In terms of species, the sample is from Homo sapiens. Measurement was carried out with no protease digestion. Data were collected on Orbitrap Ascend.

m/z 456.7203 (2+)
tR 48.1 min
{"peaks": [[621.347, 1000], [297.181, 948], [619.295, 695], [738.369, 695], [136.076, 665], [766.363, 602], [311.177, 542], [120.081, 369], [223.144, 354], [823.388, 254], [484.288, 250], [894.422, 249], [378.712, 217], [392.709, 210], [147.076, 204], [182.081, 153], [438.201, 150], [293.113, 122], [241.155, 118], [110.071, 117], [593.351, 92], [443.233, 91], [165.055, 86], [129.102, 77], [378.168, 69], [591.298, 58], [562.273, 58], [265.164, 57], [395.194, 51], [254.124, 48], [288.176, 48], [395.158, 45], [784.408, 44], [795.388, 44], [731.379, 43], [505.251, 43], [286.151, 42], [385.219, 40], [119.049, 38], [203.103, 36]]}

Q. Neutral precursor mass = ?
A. Taking the proton mass 1.00728 off the m/z and then multiplying by 2 gives 911.426 Da.

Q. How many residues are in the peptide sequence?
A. 9 residues.

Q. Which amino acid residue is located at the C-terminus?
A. A (alanine).

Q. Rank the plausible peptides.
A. {"NRFSGGFGA": "99%"}

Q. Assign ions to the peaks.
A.
  120.081 imm F
  147.076 y2
  254.124 b2-NH3
  505.251 b4
  562.273 b5
  591.298 a6
  619.295 b6
  738.369 a7
  766.363 b7
  795.388 a8
  823.388 b8

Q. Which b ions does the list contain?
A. b4, b5, b6, b7 and b8.

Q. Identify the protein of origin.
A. ATP-dependent RNA helicase DDX3Y (DDX3Y, O15523), residues 589 to 597.

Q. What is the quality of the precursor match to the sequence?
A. Error in ppm: +1.2 (calculated m/z 456.7198).

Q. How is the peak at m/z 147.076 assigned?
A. That's y2 at m/z 147.076, in other words the last 2 residues (GA), charge 1+.